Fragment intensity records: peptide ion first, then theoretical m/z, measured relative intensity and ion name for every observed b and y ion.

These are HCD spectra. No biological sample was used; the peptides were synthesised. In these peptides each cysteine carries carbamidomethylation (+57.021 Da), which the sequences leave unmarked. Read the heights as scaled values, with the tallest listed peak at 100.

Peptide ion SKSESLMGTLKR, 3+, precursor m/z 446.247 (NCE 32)
175.119	33	y1
208.653	2	y3 2+
216.134	20	b2
259.176	6	y4 2+
287.687	9	y5 2+
303.166	5	b3
303.214	11	y2
353.207	11	y6 2+
409.749	6	y7 2+
416.298	14	y3
432.209	3	b4
453.265	17	y8 2+
517.346	14	y4
517.787	6	y9 2+
519.241	12	b5
561.303	32	y10 2+
574.367	100	y5
625.350	2	y11 2+
632.325	18	b6
705.408	54	y6
818.492	7	y7
905.524	17	y8

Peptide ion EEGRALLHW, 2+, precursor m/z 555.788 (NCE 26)
205.097	25	y1
342.156	31	y2
426.746	18	y7 2+
453.743	100	b8 2+
455.240	6	y3
472.215	2	b4
491.267	8	y8 2+
568.324	2	y4
639.361	2	y5
656.336	9	b6
769.420	65	b7
852.484	3	y7
906.479	26	b8
981.526	1	y8

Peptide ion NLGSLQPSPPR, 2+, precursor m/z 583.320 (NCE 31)
175.119	4	y1
228.134	29	b2
272.172	2	y2
277.158	1	y5 2+
285.156	7	b3
369.224	12	y3
372.188	8	b4
456.257	5	y4
485.272	3	b5
526.298	1	y10 2+
553.309	100	y5
613.330	4	b6
681.368	23	y6
794.452	14	y7
881.484	14	y8
938.505	68	y9

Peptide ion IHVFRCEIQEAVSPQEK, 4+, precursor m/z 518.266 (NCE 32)
147.113	7	y1
251.150	50	b2
276.155	10	y2
294.653	14	y5 2+
344.187	1	y6 2+
350.219	18	b3
395.206	1	b9 3+
404.214	8	y3
438.220	2	b10 3+
471.734	42	b7 2+
497.287	1	b4
501.267	83	y4
528.276	50	b8 2+
588.299	100	y5
592.306	79	b9 2+
656.827	99	b10 2+
687.367	48	y6
692.346	37	b11 2+
758.404	10	y7
887.447	4	y8
942.461	15	b7
1055.546	16	b8

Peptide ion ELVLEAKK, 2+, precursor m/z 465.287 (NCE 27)
147.113	13	y1
243.134	54	b2
275.208	8	y2
294.689	7	y5 2+
342.202	15	b3
344.224	28	y6 2+
346.245	27	y3
400.766	11	y7 2+
455.286	2	b4
475.287	52	y4
584.329	1	b5
588.372	100	y5
687.440	89	y6
783.461	4	b7
800.524	4	y7